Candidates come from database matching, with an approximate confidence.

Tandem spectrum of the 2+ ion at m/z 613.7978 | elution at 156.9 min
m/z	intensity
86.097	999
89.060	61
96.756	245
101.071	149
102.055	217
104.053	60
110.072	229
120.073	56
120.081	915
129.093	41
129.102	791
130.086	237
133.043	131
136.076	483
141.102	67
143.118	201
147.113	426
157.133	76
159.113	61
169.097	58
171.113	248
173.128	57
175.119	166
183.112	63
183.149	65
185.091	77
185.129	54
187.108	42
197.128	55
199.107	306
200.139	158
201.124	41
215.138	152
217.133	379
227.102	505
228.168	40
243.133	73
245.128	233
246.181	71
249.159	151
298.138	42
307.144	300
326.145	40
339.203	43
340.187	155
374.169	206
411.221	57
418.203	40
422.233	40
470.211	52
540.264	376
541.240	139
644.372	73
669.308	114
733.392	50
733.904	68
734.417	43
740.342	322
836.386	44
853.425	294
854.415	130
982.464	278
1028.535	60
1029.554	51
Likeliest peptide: FPELAQAYC(cam)K
Estimated probability: 0.99
Elemental formula: C56H83N13O16S; Error: +0.7 ppm; Source protein: omega-amidase (TRIADDRAFT_56014, B3RTR0); Observed mass: 1225.581 Da; Order not shown by the fragments: none
Labelled peaks: 147.113 y1 | 307.144 y2 | 470.211 y3 | 541.240 y4 | 669.308 y5 | 740.342 y6 | 853.425 y7 | 982.464 y8 | 540.264 y9 2+ | 245.128 b2 | 374.169 b3 | 129.102 y1-H2O | 130.086 y1-NH3 | 836.386 y7-NH3 | 217.133 a2 | 157.133 int LA-CO | 185.129 int LA | 199.107 int PE-CO | 215.138 int EL-CO | 227.102 int PE | 243.133 int EL | 340.187 int PEL | 411.221 int PELA | 86.097 L/I immonium | 101.071 Q immonium | 102.055 E immonium | 120.081 F immonium | 133.043 C(cam) immonium | 136.076 Y immonium

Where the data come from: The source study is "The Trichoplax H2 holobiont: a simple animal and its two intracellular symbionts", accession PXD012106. Sample origin: Trichoplax sp. H2. The sample: material: whole animals. Proteolysis was carried out with trypsin. Instrument and fragmentation method: Q Exactive, HCD.